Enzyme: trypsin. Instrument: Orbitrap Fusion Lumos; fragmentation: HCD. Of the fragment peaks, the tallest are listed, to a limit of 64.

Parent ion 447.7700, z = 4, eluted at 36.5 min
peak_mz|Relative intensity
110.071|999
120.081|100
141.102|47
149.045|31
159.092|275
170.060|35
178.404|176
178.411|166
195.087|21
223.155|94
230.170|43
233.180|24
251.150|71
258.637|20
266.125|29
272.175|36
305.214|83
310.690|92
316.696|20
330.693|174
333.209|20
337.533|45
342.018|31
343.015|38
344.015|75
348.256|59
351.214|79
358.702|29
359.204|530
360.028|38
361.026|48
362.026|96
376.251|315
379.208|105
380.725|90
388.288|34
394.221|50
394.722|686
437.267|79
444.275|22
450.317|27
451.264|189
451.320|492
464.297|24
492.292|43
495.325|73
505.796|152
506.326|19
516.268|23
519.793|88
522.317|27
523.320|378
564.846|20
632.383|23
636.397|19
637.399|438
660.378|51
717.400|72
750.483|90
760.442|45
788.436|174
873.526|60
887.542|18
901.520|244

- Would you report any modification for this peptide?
  Yes, the peptide bears a TMTpro tag on the N-terminus and a TMTpro tag on K10.

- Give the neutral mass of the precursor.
  Take the m/z, subtract 1.00728, multiply what remains by 4, and you get 1787.051 Da.

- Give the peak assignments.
  110.071 (imm. H), 120.081 (imm. F), 159.092 (imm. W), 195.087 (int HG), 223.155 (int LH-28), 251.150 (int LH), 266.125 (int HGA), 305.214 (cleaved tag), 310.690 (y2-17^2), 330.693 (b3^2), 348.256 (a1), 359.204 (b4^2), 376.251 (b1), 379.208 (int HGAL), 394.722 (b5^2), 444.275 (y4^2), 451.264 (b6^2), 451.320 (y1), 495.325 (a2), 519.793 (b7^2), 523.320 (b2), 564.846 (y7^2), 632.383 (a3), 637.399 (y2), 660.378 (b3), 717.400 (b4), 750.483 (y3), 760.442 (a5), 788.436 (b5), 873.526 (a6), 887.542 (y4), 901.520 (b6)

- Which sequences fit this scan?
  [+304.2071]-AFHGALHLWK[+304.2071]
Est. probability: 99%
Close rivals: none

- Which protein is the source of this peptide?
  Elongator complex protein 2 (ELP2, Q6IA86), residues 360 to 369.

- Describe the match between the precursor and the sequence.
  The calculated m/z comes out at 447.7696, for an error of +1.0 ppm.